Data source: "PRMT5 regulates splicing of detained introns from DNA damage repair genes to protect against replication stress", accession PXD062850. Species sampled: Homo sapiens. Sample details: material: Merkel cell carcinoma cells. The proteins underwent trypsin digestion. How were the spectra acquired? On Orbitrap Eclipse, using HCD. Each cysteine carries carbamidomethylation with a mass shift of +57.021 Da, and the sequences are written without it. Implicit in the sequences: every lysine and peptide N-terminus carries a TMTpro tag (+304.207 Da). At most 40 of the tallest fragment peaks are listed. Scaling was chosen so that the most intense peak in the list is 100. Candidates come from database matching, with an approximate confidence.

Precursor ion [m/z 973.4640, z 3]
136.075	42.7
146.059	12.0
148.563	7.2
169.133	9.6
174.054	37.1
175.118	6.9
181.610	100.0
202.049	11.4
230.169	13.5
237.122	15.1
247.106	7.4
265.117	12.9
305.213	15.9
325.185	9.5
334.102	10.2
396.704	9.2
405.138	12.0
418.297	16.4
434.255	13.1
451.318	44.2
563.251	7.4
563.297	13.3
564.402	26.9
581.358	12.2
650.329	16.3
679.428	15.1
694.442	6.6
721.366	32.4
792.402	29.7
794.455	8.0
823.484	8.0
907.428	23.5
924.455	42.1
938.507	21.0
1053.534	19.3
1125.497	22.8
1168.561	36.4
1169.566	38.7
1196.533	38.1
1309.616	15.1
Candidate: EESAADW(diox)ALYTYEDGSDDLK
Match confidence: strong, 90%
Alternative assignments: none
PTMs: dioxidation on W7
Elemental formula: C115[13C]14H190N24[15N]4O48
Mass error: +2.2 ppm
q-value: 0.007
Source protein: Drebrin (DBN1, Q16643)
Organism: Homo sapiens
Precursor neutral mass: 2917.370 Da
Stretches of unproven order: Y10-E13, G15-S16
Annotation: imm. Y (136.075); internal YT-CO (237.122); internal YT-H2O (247.106); internal YT (265.117); whole tag (305.213); internal DW(diox) (334.102); internal ADW(diox) (405.138); b1+ (434.255); y1+ (451.318); b2+ (563.297); y2+ (564.402); b3+ (650.329); y3+ (679.428); b4+ (721.366); b5+ (792.402); y4+ (794.455); b6+ (907.428); y6+ (938.507); y7+ (1053.534); b7+ (1125.497); b8+ (1196.533); b9+ (1309.616)